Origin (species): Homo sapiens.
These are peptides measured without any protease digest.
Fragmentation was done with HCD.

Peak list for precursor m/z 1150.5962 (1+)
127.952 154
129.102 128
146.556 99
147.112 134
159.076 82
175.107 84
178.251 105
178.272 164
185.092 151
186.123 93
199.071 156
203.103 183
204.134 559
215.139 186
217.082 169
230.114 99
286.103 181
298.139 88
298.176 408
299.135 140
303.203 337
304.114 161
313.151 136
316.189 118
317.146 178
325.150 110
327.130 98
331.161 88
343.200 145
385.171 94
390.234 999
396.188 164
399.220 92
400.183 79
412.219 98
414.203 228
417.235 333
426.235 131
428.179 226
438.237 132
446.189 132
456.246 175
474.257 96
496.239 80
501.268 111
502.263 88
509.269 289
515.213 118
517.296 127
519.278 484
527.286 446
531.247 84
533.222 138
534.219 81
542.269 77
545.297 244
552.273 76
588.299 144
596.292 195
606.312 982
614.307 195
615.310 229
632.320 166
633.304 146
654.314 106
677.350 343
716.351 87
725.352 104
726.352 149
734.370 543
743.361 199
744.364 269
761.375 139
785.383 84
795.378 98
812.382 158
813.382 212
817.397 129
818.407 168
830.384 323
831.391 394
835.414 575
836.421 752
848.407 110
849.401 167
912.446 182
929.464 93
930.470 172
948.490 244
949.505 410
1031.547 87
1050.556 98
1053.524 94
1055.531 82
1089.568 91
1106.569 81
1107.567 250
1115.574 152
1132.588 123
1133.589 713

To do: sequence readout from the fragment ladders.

In neutral form, the 1+ precursor at m/z 1150.5962 has a mass of 1149.589 Da.

y ions, from the C-terminus, starting at water plus a proton (19.018):
y1 147.112: +128.094 = K
y2 204.134: +57.022 = G
y3 303.203: +99.069 = V
y4 390.234: +87.031 = S
y5 519.278: +129.044 = E
y6 606.312: +87.034 = S
y7 677.350: +71.038 = A
y8 734.370: +57.020 = G
y9 835.414: +101.044 = T
y10 948.490: +113.076 = L/I
Difference between MH+ and the last y ion: 202.11 = a mass that would fit T + T

b series, read from the N-terminus, starting from a proton (1.007):
b2 203.103: +202.096 = a gap that fits A + M, or C + V, or T + T (order open)
b3 316.189: +113.086 = L/I
b4 417.235: +101.046 = T
b5 474.257: +57.022 = G
b6 545.297: +71.040 = A
b7 632.320: +87.023 = S
b8 761.375: +129.055 = E
b9 848.407: +87.032 = S
Delta (MH+ - H2O - last b): 284.18 = a gap that fits K + R, or Q + R (order open)

From these steps alone: [202.096 Da]LTGASESVGK. L = Leu or Ile.

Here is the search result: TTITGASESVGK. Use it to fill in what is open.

TT weighs 202.095, for the gap of 202.096.
Peptide mass: 1149.588 Da (calculated).

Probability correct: 0.99
Fragment ions: y1-H2O (129.102), y1 (147.112), int(TG) (159.076), a2 (175.107), y2-H2O (186.123), int(SE-H2O) (199.071), b2 (203.103), y2 (204.134), int(TI) (215.139), int(SE) (217.082), int(TGA) (230.114), int(SES-H2O) (286.103), y3 (303.203), int(SES) (304.114), b3 (316.189), int(TGAS) (317.146), int(ITGA) (343.200), y4 (390.234), b4 (417.235), b5 (474.257), a6 (517.296), y5 (519.278), b6-H2O (527.286), b6 (545.297), y6-H2O (588.299), y6 (606.312), b7-H2O (614.307), b7 (632.320), y7 (677.350), y8-H2O (716.351), y8 (734.370), b8-H2O (743.361), b8 (761.375), y9-H2O (817.397), b9-H2O (830.384), y9 (835.414), b9 (848.407), b10-H2O (929.464), y10 (948.490), y11-H2O (1031.547), prec-H2O (1132.588), prec-NH3 (1133.589)